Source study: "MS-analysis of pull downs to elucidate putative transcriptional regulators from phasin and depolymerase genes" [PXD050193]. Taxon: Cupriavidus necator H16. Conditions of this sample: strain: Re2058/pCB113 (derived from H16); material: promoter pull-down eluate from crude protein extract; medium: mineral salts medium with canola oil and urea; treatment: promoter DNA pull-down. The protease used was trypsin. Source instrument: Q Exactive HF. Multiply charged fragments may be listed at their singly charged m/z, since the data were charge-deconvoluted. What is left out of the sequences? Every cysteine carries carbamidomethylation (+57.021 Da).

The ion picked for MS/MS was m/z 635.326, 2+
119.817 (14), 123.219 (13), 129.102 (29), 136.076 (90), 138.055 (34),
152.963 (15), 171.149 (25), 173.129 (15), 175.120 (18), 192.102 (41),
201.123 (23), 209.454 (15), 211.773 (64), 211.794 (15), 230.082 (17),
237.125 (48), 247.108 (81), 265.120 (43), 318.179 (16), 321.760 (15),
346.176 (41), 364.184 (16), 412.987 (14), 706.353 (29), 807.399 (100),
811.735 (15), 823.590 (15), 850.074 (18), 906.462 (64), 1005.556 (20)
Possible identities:
* YTVVTTSQSGAR - highly likely
Mods: none
Chemical formula: C53H88N16O20
Calculated mass: 1268.6361 Da
Matched intensity: 59%
Cleavages seen: 5 of 11
Protein: Hypothetical periplasmic protein (H16_A3248, Q0K6P8)
Order taken from the database: Y1-T2, T6-A11
Fragment annotation: 136.076 [imm. Y] | 173.129 [internal TV-CO] | 175.120 [y_1] | 201.123 [internal TV] | 237.125 [a_2] | 247.108 [b_2-H2O] | 265.120 [b_2] | 346.176 [b_3-H2O] | 364.184 [b_3] | 706.353 [y_7] | 807.399 [y_8] | 906.462 [y_9]